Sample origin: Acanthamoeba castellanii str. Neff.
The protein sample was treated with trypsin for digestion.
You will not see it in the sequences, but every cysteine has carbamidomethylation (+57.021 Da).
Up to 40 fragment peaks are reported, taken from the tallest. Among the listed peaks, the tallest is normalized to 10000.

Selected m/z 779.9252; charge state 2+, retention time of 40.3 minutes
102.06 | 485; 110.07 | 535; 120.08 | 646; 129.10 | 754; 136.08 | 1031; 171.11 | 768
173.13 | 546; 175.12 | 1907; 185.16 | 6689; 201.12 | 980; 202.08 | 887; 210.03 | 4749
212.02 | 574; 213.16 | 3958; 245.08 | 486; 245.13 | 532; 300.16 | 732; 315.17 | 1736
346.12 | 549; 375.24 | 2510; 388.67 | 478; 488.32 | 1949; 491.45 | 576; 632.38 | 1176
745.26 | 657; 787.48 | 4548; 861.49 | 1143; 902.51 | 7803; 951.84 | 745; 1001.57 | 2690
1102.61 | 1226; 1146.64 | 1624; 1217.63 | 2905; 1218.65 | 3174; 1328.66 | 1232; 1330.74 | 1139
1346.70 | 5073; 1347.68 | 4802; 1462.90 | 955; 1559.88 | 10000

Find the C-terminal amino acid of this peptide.
Arginine [R].

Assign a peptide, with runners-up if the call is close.
  VLEDTVDWLISLR [99%]

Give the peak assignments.
y7 902.51; a2 185.16; y11 1346.70; y6 787.48; b2 213.16; y10 isotope 1218.65; y10 1217.63; y8 1001.57; y3 375.24; y4 488.32; y1 175.12; y11-H2O 1328.66; y9 1102.61; internal TV 201.12; internal EDT 346.12; internal TV-CO 173.13; internal ED 245.08; imm. E 102.06